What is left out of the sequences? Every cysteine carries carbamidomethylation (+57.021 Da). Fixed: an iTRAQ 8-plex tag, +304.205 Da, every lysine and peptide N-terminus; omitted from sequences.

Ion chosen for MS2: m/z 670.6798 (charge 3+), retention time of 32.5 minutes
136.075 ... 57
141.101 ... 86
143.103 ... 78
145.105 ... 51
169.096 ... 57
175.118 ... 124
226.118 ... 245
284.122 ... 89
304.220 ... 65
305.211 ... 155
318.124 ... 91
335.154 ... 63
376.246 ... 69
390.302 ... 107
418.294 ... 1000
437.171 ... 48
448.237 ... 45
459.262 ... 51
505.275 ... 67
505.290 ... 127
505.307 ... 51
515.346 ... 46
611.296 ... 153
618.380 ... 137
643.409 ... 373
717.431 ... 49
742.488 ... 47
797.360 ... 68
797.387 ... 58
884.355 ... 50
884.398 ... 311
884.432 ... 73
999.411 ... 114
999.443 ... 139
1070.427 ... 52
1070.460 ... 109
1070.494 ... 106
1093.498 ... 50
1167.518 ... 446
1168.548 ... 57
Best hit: LPQVTPADSGEYICR (prob. 99%)
Formula: C80[13C]7H140N23[15N]O28S; Calculated monoisotopic mass: 2009.0195 Da; Precursor error: -0.9 ppm; Matched intensity: 73%; Bond coverage: 13 of 14; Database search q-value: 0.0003; Species: Felis catus; Observed mass: 2009.018 Da; Order not shown by the fragments: G10-E11
Matched peaks: y1 at 175.118, y2 at 335.154, y3 at 448.237, y4 at 611.296, y6 at 797.360, y7 at 884.398, y8 at 999.411, y9 at 1070.460, y10 at 1167.518, b1 at 418.294, b2 at 515.346, b3 at 643.409, b4 at 742.488, y2-17 at 318.124, a1 at 390.302, internal-PA-28 at 141.101, internal-PA at 169.096, internal-PQ at 226.118, internal-PAD at 284.122, immonium Y at 136.075, tag ion at 305.211

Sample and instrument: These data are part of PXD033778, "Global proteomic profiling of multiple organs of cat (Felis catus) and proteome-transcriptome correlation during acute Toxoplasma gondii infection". The sample is from Felis catus. Conditions of this sample: time: 7 days post-infection. Protein cleavage by trypsin. Tandem mass spectra were obtained on TripleTOF 5600.